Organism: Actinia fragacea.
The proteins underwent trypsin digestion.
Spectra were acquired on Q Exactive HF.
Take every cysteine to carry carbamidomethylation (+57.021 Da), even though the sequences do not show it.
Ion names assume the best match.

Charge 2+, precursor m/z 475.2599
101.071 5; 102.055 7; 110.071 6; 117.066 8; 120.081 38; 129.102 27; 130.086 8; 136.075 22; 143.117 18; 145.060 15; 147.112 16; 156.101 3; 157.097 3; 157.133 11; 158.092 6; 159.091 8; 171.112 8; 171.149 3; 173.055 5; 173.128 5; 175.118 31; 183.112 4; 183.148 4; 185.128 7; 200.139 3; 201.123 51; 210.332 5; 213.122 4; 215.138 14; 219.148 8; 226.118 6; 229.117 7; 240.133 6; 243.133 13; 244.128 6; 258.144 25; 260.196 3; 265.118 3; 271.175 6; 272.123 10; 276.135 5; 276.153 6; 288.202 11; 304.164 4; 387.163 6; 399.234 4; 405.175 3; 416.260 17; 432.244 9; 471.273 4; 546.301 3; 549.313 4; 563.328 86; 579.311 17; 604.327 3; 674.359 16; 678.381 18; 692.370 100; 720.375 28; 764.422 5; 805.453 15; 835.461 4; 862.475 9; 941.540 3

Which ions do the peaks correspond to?
692.37 -> y5, 563.33 -> y4, 120.08 -> imm. F, 175.12 -> y1, 258.14 -> b3, 143.12 -> GL-CO internal, 416.26 -> y3, 674.36 -> y5-H2O, 805.45 -> y6, 145.06 -> b2, 215.14 -> LE-CO internal, 243.13 -> LE internal, 288.20 -> y2, 862.48 -> y7, 171.11 -> GL internal, 117.07 -> a2, 102.06 -> imm. E, 240.13 -> b3-H2O, 158.09 -> y1-NH3, 387.16 -> EFQ-H2O internal, 271.18 -> y2-NH3, 276.14 -> FQ internal, 101.07 -> imm. Q, 399.23 -> y3-NH3, 546.30 -> y4-NH3, 405.18 -> EFQ internal

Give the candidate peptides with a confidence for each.
1. SGLEFQIR, 0.99

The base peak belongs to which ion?
mz=692.370; ion=y5; description=the last 5 residues (EFQIR), charge 1+

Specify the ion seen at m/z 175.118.
That's y1 at m/z 175.118, in other words the last residue (R), charge 1+.